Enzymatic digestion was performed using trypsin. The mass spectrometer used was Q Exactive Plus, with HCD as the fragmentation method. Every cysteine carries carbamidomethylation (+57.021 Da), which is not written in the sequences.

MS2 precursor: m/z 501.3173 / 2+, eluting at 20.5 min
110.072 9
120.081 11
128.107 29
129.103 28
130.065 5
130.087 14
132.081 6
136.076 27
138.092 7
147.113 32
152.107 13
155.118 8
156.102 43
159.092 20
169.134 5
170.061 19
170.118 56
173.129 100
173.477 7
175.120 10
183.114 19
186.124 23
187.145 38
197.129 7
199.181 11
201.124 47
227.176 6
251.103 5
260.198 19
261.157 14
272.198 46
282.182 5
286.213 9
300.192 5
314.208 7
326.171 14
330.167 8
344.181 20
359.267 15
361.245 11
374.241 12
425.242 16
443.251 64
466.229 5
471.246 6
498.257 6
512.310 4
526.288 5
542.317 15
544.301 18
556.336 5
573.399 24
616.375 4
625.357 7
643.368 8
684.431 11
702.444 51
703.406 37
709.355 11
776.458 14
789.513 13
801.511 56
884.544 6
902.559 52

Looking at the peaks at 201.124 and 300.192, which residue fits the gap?
The difference is 99.068, which corresponds to valine (V), residue mass 99.068.

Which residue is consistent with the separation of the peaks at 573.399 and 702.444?
Peak-to-peak difference 129.045; matches glutamate (E), residue mass 129.043.

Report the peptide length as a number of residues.
A total of 8 residues.

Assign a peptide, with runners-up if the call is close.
{"VTVEK[hydroxyisobutyryl]VIK": "90%"}

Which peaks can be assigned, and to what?
a2 at 173.129, internal VEK[hydroxyisobutyryl] at 443.251, y6 at 801.511, y7 at 902.559, y5 at 702.444, b2 at 201.124, a3 at 272.198, y1 at 147.113, y1-H2O at 129.103, y4 at 573.399, internal EK[hydroxyisobutyryl] at 344.181, y2 at 260.198, b2-H2O at 183.114, internal TVEK[hydroxyisobutyryl] at 544.301, internal VEK[hydroxyisobutyryl]-H2O at 425.242, y3 at 359.267, internal VEK[hydroxyisobutyryl]V at 542.317, internal EK[hydroxyisobutyryl]-H2O at 326.171, y1-NH3 at 130.087, y5-H2O at 684.431, internal K[hydroxyisobutyryl]V-CO at 286.213, internal TVE at 330.167, b5 at 643.368, internal K[hydroxyisobutyryl]V at 314.208, b5-H2O at 625.357, y7-H2O at 884.544, b3-H2O at 282.182, b3 at 300.192, internal EK[hydroxyisobutyryl]VI at 556.336

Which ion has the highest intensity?
At m/z 173.129: a2, corresponding to the first 2 residues (VT), charge 1+, minus CO.

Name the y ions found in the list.
y1, y2, y3, y4, y5, y6 and y7.

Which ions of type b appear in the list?
b2, b3 and b5.